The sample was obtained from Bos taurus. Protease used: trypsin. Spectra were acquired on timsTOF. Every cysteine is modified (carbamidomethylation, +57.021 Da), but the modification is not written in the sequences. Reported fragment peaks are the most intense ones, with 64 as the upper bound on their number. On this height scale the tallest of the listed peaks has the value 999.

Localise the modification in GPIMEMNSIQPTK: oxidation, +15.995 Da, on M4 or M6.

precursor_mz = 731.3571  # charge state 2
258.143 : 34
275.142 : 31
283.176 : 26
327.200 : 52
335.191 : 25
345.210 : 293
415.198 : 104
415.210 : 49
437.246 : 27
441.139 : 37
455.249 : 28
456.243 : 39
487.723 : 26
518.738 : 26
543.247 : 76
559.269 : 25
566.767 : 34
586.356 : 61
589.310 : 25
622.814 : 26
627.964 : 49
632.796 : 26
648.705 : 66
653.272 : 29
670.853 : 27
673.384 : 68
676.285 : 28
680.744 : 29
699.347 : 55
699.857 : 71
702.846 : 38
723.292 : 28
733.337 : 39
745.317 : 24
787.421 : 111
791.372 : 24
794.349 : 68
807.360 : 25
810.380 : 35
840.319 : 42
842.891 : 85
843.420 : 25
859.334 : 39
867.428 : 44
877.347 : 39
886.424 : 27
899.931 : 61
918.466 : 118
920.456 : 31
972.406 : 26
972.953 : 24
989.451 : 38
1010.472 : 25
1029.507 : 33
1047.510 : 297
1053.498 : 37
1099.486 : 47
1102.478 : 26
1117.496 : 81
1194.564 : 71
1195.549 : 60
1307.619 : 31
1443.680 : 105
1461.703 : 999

The site that agrees with b4 at 415.198, y8 at 918.466 and y9 at 1047.510 is M4 and not M6. GPIM[Oxidation]EMNSIQPTK, modified at M4.

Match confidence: 0.99
Assigned peaks:
y3-H2O 327.200
y3 345.210
b4 415.198
y4-NH3 456.243
y5 586.356
y6 673.384
y12^2+ 702.846
y7 787.421
b8-NH3 859.334
y8 918.466
b9-NH3 972.406
b9 989.451
y9-H2O 1029.507
y9 1047.510
b10-CH4SO 1053.498
b10-H2O 1099.486
b10 1117.496
y10 1194.564
y11 1307.619
parent 1461.703